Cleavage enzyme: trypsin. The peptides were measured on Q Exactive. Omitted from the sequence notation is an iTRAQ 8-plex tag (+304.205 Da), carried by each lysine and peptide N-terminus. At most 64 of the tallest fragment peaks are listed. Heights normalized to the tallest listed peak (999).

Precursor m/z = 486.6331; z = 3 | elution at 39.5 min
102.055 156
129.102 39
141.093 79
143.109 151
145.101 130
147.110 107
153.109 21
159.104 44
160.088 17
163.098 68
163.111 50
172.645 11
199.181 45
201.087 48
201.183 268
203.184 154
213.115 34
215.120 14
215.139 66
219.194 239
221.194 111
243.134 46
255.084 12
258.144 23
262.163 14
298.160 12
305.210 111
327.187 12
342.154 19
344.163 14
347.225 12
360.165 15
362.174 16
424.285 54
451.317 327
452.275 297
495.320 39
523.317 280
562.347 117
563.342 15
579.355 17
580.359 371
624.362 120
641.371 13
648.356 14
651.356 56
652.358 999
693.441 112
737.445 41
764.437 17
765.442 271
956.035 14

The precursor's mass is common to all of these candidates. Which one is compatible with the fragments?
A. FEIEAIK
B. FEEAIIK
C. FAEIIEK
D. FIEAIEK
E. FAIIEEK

Final answer: C, FAEIIEK. Ion matches (b and y): 2 for A, 2 for B, 8 for C, 6 for D and 4 for E.

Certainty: 99%
Peak labels:
mz,ion
102.055,immonium E
201.087,internal AE
215.139,internal EI-CO
243.134,internal EI
305.210,tag ion
347.225,y3^2
424.285,a1
451.317,y1
452.275,b1
495.320,a2
523.317,b2
562.347,y2-H2O
580.359,y2
624.362,a3
652.358,b3
693.441,y3
737.445,a4
765.442,b4